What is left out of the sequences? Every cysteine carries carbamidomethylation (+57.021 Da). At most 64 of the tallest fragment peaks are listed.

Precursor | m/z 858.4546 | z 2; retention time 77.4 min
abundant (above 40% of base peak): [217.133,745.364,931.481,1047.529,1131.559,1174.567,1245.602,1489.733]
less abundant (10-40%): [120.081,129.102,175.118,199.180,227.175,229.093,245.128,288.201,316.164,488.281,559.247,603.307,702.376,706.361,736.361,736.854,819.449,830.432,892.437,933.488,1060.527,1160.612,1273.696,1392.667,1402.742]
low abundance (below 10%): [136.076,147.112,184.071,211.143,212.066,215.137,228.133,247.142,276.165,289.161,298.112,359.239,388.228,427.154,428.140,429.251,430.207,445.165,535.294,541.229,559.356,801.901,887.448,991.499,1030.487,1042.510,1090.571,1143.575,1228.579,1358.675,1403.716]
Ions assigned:
- 745.364: y13^2
- 1245.602: y11
- 217.133: int PF-28
- 1174.567: y10
- 931.481: y8
- 1489.733: y13
- 245.128: int PF
- 316.164: int PFA
- 199.180: a2
- 1060.527: y9
- 175.118: y1
- 830.432: y7
- 488.281: y4
- 702.376: y6
- 736.854: y13-17^2
- 603.307: y5
- 1392.667: y12
- 120.081: immonium F
- 559.247: int PFANE
- 736.361: y13-18^2
- 227.175: b2
- 288.201: y2
- 359.239: y3
- 430.207: int PFAN
- 429.251: int LPFA
- 801.901: y14^2
- 1042.510: y9-18
- 1228.579: y11-17
- 228.133: int QV
- 211.143: int LP
Possible peptides: {"LLPFANETQVDEALR": "confident, 99%"}
PTMs: none | Calculated mass: 1714.8890 Da | Precursor mass error: +3.3 ppm | Bond coverage: 14 of 14 | Protein: DNA replication licensing factor MCM5 (100116070, A0A7M7G2N5) | Protein positions: 631-645 | Taxon: Nasonia vitripennis | Precursor neutral mass: 1714.895 Da

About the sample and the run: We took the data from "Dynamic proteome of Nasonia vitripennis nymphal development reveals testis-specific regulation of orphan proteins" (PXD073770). Source organism: Nasonia vitripennis. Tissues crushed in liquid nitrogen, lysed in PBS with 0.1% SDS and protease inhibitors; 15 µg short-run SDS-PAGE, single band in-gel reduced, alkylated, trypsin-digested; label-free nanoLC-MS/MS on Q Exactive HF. Proteolytic enzyme: trypsin. Measured on Q Exactive HF.